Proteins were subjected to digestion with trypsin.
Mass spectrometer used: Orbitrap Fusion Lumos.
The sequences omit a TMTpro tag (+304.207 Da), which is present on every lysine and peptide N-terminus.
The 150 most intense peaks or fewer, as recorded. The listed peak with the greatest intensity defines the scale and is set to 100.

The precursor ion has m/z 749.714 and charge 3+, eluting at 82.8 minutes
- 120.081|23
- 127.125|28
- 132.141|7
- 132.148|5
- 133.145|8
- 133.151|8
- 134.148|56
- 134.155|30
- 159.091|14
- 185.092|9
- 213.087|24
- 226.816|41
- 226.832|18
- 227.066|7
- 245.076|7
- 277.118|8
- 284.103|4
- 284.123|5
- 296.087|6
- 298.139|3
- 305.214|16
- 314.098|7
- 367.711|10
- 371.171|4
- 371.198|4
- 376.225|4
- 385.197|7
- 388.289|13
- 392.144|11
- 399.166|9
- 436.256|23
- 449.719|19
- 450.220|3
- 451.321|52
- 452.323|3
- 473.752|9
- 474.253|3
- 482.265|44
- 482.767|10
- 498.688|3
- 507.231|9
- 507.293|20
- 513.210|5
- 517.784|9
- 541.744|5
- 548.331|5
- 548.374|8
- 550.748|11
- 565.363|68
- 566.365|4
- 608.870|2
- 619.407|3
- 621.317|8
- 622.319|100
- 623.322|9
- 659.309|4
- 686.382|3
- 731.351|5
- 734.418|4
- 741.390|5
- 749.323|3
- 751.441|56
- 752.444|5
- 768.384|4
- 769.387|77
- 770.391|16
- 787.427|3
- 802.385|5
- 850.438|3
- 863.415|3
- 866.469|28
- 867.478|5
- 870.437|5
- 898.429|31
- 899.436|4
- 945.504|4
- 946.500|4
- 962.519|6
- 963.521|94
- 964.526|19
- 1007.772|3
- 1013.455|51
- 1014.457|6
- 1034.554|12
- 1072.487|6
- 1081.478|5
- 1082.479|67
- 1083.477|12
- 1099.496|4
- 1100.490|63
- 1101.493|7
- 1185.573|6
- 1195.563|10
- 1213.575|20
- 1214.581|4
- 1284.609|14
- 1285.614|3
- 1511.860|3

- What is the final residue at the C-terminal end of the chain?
  Lysine [K].

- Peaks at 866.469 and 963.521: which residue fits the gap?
  Subtraction gives 97.052, which matches the residue mass of proline (P) (97.053).

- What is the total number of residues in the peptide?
  It has 14 residues.

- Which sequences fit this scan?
  #1 MADFEDSLAPDWNK (very strong)

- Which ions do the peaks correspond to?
  451.321 -> y(1), 565.363 -> y(2), 751.441 -> y(3), 376.225 -> y(3)^2+, 866.469 -> y(4), 963.521 -> y(5), 482.265 -> y(5)^2+, 1034.554 -> y(6), 517.784 -> y(6)^2+, 436.256 -> b(1), 507.293 -> b(2), 622.319 -> b(3), 769.387 -> b(4), 898.429 -> b(5), 1013.455 -> b(6), 1100.490 -> b(7), 1213.575 -> b(8), 1284.609 -> b(9), 548.331 -> y(2)-NH3, 734.418 -> y(3)-NH3, 367.711 -> y(3)-NH3^2+, 945.504 -> y(5)-H2O, 946.500 -> y(5)-NH3, 473.752 -> y(5)-NH3^2+, 1082.479 -> b(7)-H2O, 1195.563 -> b(8)-H2O, 741.390 -> a(4), 870.437 -> a(5), 1072.487 -> a(7), 1185.573 -> a(8), 185.092 -> internal-PD-CO, 213.087 -> internal-PD, 227.066 -> internal-ED-H2O, 245.076 -> internal-ED, 277.118 -> internal-FE, 284.123 -> internal-APD, 392.144 -> internal-DFE, 399.166 -> internal-PDW, 513.210 -> internal-PDWN, 120.081 -> immonium F, 159.091 -> immonium W, 305.214 -> intact tag, 127.125 -> reporter ion, 132.141 -> reporter ion, 132.148 -> reporter ion, 133.145 -> reporter ion, 133.151 -> reporter ion, 134.148 -> reporter ion, 134.155 -> reporter ion, 452.323 -> y(1) isotope, 474.253 -> y(5)-NH3^2+ isotope, 482.767 -> y(5)^2+ isotope, 566.365 -> y(2) isotope, 623.322 -> b(3) isotope, 752.444 -> y(3) isotope, 770.391 -> b(4) isotope, 867.478 -> y(4) isotope, 899.436 -> b(5) isotope, 964.526 -> y(5) isotope, 1014.457 -> b(6) isotope, 1083.477 -> b(7)-H2O isotope, 1101.493 -> b(7) isotope, 1214.581 -> b(8) isotope, 1285.614 -> b(9) isotope

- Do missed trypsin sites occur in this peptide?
  There are none.

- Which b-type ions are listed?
  b1, b2, b3, b4, b5, b6, b7, b8 and b9.